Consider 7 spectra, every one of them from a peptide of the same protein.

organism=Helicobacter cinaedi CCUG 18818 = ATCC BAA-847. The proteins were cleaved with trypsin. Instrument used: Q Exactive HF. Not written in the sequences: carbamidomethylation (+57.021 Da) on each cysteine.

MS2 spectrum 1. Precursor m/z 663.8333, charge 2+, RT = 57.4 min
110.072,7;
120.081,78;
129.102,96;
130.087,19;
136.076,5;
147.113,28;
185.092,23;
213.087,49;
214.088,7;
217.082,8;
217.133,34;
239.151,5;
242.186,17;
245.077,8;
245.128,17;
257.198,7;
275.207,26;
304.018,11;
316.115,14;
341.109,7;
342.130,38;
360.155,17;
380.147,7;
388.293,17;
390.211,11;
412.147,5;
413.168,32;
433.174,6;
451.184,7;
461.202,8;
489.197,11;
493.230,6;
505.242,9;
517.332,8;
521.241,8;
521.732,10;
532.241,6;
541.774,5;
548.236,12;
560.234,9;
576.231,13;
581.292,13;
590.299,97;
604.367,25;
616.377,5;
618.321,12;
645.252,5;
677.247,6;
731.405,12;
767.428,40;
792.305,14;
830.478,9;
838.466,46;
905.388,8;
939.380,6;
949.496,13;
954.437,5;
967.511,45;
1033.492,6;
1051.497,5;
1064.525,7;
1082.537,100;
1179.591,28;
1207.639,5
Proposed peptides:
* FPDEAYSELKK - almost certain
Marked peaks: y9 1082.537 | y10(2+) 590.299 | y1-18 129.102 | immonium F 120.081 | internal PD 213.087 | y7 838.466 | y8 967.511 | y6 767.428 | internal PDE 342.130 | a2 217.133 | internal PDEA 413.168 | y1 147.113 | y10 1179.591 | y2 275.207 | y5 604.367 | internal PD-28 185.092 | y1-17 130.087 | y3 388.293 | b3 360.155 | b2 245.128 | internal LK 242.186 | internal DEA 316.115 | y8-18 949.496 | internal PDEAY 576.231 | y10-18(2+) 581.292 | b4 489.197 | b5 560.234 | y4 517.332 | a4 461.202 | internal DE 245.077 | internal SE 217.082 | y9-18 1064.525 | internal YSE 380.147 | internal EAYS 451.184 | y2-18 257.198 | internal YSEL 493.230 | a5 532.241 | b8 939.380 | y9(2+) 541.774 | immonium Y 136.076

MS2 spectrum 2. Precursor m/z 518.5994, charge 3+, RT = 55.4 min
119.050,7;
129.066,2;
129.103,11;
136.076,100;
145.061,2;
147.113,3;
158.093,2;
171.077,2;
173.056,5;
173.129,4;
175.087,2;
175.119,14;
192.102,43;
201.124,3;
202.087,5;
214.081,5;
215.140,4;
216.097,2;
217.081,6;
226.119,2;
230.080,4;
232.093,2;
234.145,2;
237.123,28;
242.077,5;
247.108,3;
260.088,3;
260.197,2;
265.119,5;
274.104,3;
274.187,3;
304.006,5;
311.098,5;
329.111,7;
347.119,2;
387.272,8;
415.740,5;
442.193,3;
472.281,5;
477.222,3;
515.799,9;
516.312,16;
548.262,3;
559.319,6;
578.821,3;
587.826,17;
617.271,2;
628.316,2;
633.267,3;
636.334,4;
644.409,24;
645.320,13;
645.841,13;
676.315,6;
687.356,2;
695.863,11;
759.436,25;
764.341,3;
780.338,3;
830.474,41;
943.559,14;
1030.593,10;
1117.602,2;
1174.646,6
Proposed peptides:
* YTDGSSLADKELVR - almost certain
Marked peaks: immonium Y 136.076 | y7 830.474 | a2 237.123 | y6 759.436 | y5 644.409 | y11(2+) 587.826 | y4 516.312 | y1 175.119 | y8 943.559 | y13(2+) 695.863 | y9 1030.593 | y9(2+) 515.799 | y3 387.272 | y10(2+) 559.319 | internal TD 217.081 | y11 1174.646 | y7(2+) 415.740 | internal DGS-18 242.077 | y8(2+) 472.281 | b2 265.119 | internal GSS-18 214.081 | internal DG 173.056 | internal SL-28 173.129 | y12-18(2+) 636.334 | internal SL 201.124 | y2 274.187 | b2-18 247.108 | internal DGS 260.088 | y11-18(2+) 578.821 | internal TDG 274.104 | internal GS 145.061 | internal GSS 232.093 | internal DGSS 347.119 | y1-17 158.093 | y13-17(2+) 687.356
Probable co-eluting peptide: VM(+15.99)RDDFVGAAGMNR/3 at m/z 518.91, with y4 477.222 | y5 548.262 | b5 633.267 | b6 780.338

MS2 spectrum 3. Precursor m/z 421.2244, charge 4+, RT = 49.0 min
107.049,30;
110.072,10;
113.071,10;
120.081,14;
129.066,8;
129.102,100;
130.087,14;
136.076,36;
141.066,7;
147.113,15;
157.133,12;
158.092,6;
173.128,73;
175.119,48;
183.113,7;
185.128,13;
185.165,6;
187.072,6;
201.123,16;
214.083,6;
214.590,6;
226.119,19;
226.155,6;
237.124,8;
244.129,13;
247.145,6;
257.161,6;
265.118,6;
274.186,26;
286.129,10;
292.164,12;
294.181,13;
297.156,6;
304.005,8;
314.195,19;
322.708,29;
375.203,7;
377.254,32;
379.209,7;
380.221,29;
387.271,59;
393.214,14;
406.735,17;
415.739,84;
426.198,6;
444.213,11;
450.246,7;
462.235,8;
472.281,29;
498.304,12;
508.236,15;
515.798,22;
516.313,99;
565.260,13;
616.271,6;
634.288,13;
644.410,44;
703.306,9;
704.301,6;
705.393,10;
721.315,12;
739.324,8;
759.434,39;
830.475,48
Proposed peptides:
* KYTDGSSLADKELVR - almost certain
Marked peaks: y4 516.313 | y7(2+) 415.739 | internal SL-28 173.128 | y3 387.271 | y7 830.475 | y1 175.119 | y5 644.410 | y6 759.434 | immonium Y 136.076 | y8(2+) 472.281 | y5(2+) 322.708 | y6(2+) 380.221 | y2 274.186 | y9(2+) 515.798 | y5-17(2+) 314.195 | y7-18(2+) 406.735 | internal SL 201.123 | b4 508.236 | b3 393.214 | b5 565.260 | internal DK 244.129 | internal LA 185.128 | b6-18 634.288 | b2 292.164 | y4-18 498.304 | b7-18 721.315 | internal LA-28 157.133 | internal YT-28 237.124 | b7 739.324 | internal SL-18 183.113 | b3-18 375.203 | internal YT 265.118 | y1-17 158.092 | internal AD 187.072 | y2-17 257.161

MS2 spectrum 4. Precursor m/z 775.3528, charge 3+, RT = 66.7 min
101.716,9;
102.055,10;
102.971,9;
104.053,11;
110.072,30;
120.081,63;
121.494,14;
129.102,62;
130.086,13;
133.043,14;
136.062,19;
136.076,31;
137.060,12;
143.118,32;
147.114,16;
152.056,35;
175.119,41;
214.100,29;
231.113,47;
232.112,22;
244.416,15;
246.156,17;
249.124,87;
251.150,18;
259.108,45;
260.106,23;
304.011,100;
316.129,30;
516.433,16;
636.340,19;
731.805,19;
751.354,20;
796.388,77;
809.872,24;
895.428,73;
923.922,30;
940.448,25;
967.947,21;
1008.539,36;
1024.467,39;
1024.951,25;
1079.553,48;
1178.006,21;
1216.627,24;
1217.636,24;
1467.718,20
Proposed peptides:
* EFGGSGGNCQNHALVCYNIAR - highly likely
Marked peaks: a2 249.124 | y6 796.388 | y7 895.428 | immonium F 120.081 | y9 1079.553 | b2-18 259.108 | y1 175.119 | y19(2+) 1024.467 | y8 1008.539 | immonium Y 136.076 | y16(2+) 923.922 | b3-18 316.129 | immonium H 110.072 | y13(2+) 809.872 | y10 M+1 1217.636 | y10 1216.627 | internal VC 260.106 | internal VC-28 232.112 | y5 636.340 | y2 246.156 | immonium C(cam) 133.043 | a1 102.055

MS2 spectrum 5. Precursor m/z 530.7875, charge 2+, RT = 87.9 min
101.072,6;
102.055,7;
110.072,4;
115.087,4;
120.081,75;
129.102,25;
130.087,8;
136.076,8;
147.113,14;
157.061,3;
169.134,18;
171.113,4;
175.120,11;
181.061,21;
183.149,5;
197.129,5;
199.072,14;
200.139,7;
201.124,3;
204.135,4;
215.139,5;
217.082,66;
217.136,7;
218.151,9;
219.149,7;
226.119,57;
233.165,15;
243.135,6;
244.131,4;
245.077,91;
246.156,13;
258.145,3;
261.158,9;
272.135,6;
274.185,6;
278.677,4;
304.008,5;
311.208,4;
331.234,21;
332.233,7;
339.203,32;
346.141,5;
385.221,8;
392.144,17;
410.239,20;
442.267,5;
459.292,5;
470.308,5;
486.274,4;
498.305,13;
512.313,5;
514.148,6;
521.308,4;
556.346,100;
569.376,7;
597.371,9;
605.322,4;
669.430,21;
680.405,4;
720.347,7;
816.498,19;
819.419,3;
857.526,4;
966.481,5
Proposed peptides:
* DEFLPQIAK - almost certain
Marked peaks: y5 556.346 | b2 245.077 | immonium F 120.081 | a2 217.082 | internal PQ 226.119 | internal LPQ 339.203 | y1-18 129.102 | y6 669.430 | y3 331.234 | internal PQIA 410.239 | y7 816.498 | b3 392.144 | internal FL-28 233.165 | y1 147.113 | internal FL 261.158 | y2 218.151 | y1-17 130.087 | immonium E 102.055 | y2-18 200.139 | immonium Q 101.072 | y4-17 442.267 | y4 459.292 | internal FLPQ 486.274 | y5(2+) 278.677 | y2-17 201.124

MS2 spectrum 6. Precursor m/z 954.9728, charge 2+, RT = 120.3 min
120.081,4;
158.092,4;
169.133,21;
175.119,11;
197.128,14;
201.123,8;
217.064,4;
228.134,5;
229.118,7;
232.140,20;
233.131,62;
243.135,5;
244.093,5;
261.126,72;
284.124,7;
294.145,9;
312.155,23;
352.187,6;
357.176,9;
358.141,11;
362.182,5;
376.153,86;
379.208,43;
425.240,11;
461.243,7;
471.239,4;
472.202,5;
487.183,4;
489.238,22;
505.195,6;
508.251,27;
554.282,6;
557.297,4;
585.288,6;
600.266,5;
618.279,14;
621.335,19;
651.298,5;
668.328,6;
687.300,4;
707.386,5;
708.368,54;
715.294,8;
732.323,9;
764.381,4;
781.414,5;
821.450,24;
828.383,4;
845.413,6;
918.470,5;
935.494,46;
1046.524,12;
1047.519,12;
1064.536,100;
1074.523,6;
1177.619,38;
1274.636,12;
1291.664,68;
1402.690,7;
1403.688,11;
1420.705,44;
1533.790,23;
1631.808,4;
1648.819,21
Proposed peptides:
* M(+15.99)LDLENIENLSLEFGR - almost certain
Marked peaks: y9 1064.536 | b3 376.153 | b2 261.126 | y11 1291.664 | a2 233.131 | y6 708.368 | y8 935.494 | y12 1420.705 | y3 379.208 | y10 1177.619 | y4 508.251 | y7 821.450 | b3-64 312.155 | y13 1533.790 | b4 489.238 | y14 1648.819 | y2 232.140 | y5 621.335 | b5 618.279 | b2-64 197.128 | y9-17 1047.519 | y11-17 1274.636 | y9-18 1046.524 | y1 175.119 | y12-17 1403.688 | b3-18 358.141 | b4-64 425.240 | b6 732.323 | internal LEN 357.176 | internal LS 201.123 | b6-17 715.294 | y12-18 1402.690 | internal LD 229.118 | a4 461.243 | b7 845.413 | b6-64 668.328 | b5-64 554.282 | internal EN 244.093 | internal LE 243.135 | b5-18 600.266 | b7-64 781.414 | y8-17 918.470 | y3-17 362.182 | internal NI 228.134 | internal DLEN 472.202 | y1-17 158.092 | immonium F 120.081 | b7-17 828.383

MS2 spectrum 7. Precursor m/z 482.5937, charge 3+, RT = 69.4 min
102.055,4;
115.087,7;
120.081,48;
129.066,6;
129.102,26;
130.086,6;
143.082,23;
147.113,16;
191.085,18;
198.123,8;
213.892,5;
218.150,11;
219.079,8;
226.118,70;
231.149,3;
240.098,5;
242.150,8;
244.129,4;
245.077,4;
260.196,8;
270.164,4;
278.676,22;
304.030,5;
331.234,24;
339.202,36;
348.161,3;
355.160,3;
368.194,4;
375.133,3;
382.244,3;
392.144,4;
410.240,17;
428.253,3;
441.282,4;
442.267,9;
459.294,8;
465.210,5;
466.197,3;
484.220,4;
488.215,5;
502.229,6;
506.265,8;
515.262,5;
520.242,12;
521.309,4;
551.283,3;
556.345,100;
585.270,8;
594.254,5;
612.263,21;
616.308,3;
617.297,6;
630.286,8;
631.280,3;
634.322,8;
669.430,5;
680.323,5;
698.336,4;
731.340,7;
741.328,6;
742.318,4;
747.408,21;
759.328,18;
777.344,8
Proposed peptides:
* EQKDEFLPQIAK - almost certain
Marked peaks: y5 556.345 | internal PQ 226.118 | immonium F 120.081 | internal LPQ 339.202 | y1-18 129.102 | y3 331.234 | y5(2+) 278.676 | b5-18 612.263 | b6-18 759.328 | internal PQIA 410.240 | y1 147.113 | internal KDEF 520.242 | y2 218.150 | y4-17 442.267 | internal QI 242.150 | internal PQ-28 198.123 | b6 777.344 | y4 459.294 | y1-17 130.086 | b2-18 240.098 | y6 669.430 | internal KD 244.129 | internal DEF 392.144 | internal DE 245.077 | b3-18 368.194 | y4-18 441.282 | a1 102.055 | y5-17(2+) 270.164

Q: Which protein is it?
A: Acyl-CoA dehydrogenase (HCBAA847_0506, A0AAI8QGJ6).

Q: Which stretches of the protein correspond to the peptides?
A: MLDLENIENLSLEFGR (1-16), FPDEAYSELKK (32-42), EFGGSGGNCQNHALVCYNIAR (53-73), EQKDEFLPQIAK (99-110), DEFLPQIAK (102-110), KYTDGSSLADKELVR (263-277), YTDGSSLADKELVR (264-277).

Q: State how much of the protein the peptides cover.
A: Sequence coverage: 75/377 residues, 20%.